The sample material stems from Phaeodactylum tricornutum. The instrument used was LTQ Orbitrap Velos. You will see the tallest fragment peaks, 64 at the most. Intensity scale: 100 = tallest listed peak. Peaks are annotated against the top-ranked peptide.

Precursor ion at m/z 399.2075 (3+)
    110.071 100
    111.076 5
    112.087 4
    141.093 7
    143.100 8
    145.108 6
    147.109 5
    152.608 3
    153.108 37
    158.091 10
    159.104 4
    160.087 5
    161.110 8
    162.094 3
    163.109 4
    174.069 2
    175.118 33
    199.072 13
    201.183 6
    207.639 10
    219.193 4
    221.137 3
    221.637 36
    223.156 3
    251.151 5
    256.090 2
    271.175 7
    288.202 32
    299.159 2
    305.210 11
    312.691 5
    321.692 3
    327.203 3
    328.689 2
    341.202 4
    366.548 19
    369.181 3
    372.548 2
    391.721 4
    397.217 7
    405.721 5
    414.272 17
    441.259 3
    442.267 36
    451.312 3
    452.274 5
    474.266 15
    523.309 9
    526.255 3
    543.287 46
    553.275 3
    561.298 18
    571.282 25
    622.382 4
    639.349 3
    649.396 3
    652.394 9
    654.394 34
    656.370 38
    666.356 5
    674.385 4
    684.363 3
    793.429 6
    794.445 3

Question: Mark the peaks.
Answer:
175.12 y1 +R
288.20 y2 +L
474.27 y4 +GE
442.27 b1 +(+304.21)-H
221.64 b1(2+)
158.09 y1-NH3
271.18 y2-NH3
543.29 y5-H3PO4
656.37 y6-H3PO4
328.69 y6-H3PO4(2+)
312.69 b3-H3PO4(2+)
341.20 b4-H3PO4(2+)
405.72 b5-H3PO4(2+)
414.27 a1
366.55 precursor-H3PO4(3+)
110.07 imm H
112.09 imm R-NH3
305.21 whole tag
111.08 imm H iso1

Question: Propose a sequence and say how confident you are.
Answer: (+304.21)-HIS(+79.97)GELR
Probability correct: 0.99

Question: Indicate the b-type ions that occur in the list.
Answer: b1.